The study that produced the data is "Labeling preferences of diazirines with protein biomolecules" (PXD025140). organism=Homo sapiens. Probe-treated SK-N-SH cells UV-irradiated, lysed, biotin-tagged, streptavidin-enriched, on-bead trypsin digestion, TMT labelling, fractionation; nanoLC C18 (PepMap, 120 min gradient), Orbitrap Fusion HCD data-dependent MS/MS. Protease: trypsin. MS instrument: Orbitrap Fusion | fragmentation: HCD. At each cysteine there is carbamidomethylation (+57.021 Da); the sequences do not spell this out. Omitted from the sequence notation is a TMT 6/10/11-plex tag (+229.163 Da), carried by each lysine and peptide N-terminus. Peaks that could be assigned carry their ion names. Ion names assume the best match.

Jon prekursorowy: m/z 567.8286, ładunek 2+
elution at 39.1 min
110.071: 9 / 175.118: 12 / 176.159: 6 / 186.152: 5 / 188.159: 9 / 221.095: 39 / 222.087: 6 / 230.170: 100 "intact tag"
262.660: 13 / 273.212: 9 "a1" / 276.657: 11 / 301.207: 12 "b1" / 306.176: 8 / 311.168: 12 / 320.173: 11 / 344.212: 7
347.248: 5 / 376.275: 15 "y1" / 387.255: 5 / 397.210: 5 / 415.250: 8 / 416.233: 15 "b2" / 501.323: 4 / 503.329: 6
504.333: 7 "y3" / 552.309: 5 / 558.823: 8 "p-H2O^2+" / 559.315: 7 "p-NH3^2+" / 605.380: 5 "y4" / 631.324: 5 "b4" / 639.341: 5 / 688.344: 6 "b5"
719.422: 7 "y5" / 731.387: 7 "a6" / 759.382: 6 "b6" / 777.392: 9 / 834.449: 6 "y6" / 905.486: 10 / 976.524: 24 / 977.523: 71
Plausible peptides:
#1 ADNTGAK, 99%
Formula: C42[13C]8H85N11[15N]2O16 | Precursor mass error: -1.7 ppm | Intensity explained: 41% | Backbone bonds with an ion: 6 of 6 | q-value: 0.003 | From protein: Large ribosomal subunit protein uL14 (RPL23, P62829) | Position in protein: 29-35 | Termini: one end was not made by the enzyme